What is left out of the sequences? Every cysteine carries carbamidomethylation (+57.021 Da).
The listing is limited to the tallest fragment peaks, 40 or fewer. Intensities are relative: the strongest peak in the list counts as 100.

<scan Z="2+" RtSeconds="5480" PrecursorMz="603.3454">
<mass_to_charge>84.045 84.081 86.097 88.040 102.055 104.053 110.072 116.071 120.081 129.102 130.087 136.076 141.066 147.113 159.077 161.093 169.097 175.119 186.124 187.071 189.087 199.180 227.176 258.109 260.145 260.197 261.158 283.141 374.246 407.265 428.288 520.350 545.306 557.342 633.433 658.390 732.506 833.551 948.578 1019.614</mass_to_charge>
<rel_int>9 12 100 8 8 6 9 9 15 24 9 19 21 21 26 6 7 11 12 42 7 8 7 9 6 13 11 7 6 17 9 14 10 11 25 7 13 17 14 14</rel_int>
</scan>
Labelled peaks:
y1: 147.113
y2: 260.197
y3: 407.265
y4: 520.350
y5: 633.433
y6: 732.506
y7: 833.551
y8: 948.578
y9: 1019.614
b2: 187.071
b3: 258.109
y1-18: 129.102
y1-17: 130.087
a2: 159.077
internal LL-28: 199.180
internal LL: 227.176
internal LF: 261.158
internal LLF: 374.246
K-17 immonium: 84.081
L/I immonium: 86.097
D immonium: 88.040
F immonium: 120.081
Peptide: ADADTVLLFLK
P(correct): 0.99
Modified residues: none
Formula: C56H92N12O17
Precursor error: +4.9 ppm
Explained intensity: 71%
Backbone bonds with an ion: 9 of 10
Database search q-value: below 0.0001
Protein: Sacsin (SACS, Q9NZJ4)
Organism: Homo sapiens

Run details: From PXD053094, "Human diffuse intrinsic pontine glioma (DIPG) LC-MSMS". The sample was prepared from Homo sapiens. Sample conditions: material: anti-Flag immunoprecipitate from whole-cell lysate; extract: Flag affinity pull-down, SDS-PAGE gel bands. For digestion, trypsin was used. MS instrument: Q Exactive HF | fragmentation: HCD.